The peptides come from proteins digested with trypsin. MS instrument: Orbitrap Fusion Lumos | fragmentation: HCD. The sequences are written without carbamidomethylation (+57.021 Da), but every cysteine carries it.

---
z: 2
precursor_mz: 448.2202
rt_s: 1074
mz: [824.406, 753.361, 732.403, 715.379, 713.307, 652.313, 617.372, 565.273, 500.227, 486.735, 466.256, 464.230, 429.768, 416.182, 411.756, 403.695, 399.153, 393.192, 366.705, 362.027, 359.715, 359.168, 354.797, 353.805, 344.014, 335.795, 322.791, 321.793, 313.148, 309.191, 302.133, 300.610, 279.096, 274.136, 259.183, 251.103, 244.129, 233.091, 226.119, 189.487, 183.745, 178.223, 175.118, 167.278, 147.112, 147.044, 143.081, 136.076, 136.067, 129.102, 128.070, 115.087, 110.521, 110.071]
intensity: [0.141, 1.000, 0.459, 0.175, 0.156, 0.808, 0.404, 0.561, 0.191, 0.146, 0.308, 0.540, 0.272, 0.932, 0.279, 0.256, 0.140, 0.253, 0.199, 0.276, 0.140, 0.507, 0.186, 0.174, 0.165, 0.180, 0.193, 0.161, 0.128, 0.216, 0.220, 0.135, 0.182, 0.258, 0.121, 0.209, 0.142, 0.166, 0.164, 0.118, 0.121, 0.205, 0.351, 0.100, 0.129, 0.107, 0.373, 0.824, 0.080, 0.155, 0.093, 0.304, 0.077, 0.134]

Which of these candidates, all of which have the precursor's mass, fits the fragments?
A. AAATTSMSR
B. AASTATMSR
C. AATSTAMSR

AATSTAMSR, candidate C. Ion matches (b and y): 5 for A, 6 for B and 9 for C.

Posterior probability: 99%
Fragment ions:
175.12 y_1
393.19 y_3
464.23 y_4
565.27 y_5
652.31 y_6
753.36 y_7
824.41 y_8
143.08 b_2
244.13 b_3
274.14 y_5-H2O²⁺
403.70 y_8-H2O²⁺
226.12 b_3-H2O
313.15 b_4-H2O
115.09 a_2